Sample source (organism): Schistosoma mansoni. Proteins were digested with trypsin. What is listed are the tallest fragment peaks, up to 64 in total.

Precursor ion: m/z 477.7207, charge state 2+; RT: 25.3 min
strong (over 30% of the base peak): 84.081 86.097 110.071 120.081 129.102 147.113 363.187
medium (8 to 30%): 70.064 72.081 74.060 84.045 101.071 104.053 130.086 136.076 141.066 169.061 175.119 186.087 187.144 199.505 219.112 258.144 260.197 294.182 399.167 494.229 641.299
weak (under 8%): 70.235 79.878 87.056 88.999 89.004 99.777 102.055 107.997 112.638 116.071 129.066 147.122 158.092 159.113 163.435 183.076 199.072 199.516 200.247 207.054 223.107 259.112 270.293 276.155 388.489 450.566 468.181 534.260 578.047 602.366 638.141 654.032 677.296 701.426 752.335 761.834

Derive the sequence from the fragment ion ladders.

In neutral form, the 2+ precursor at m/z 477.7207 has a mass of 953.427 Da.

y ions read from the C-terminal end; the starting point is water plus a proton (19.018):
y1 147.113: +128.095 = K
y2 276.155: +129.042 = E
y3 363.187: +87.032 = S
y4 494.229: +131.042 = M
y5 641.299: +147.070 = F
Interval from the last y ion to the full peptide (MH+): 313.14 = a gap that this step does not resolve

Result: {313.14}FMSEK, incomplete where a mass is shown.

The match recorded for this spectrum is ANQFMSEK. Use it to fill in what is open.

Gap 313.14 -> ANQ (313.139)
The peptide's calculated mass is 953.428 Da.

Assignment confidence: confident, 99%
Labelled peaks:
mz,ion
129.102,y1-H2O
84.081,K-NH3 immonium
147.113,y1
120.081,F immonium
363.187,y3
101.071,Q immonium
641.299,y5
130.086,y1-NH3
104.053,M immonium
169.061,b2-NH3
494.229,y4
84.045,E-H2O immonium
186.087,b2
258.144,y2-H2O
102.055,E immonium
87.056,N immonium
752.335,y6-NH3
158.092,a2
276.155,y2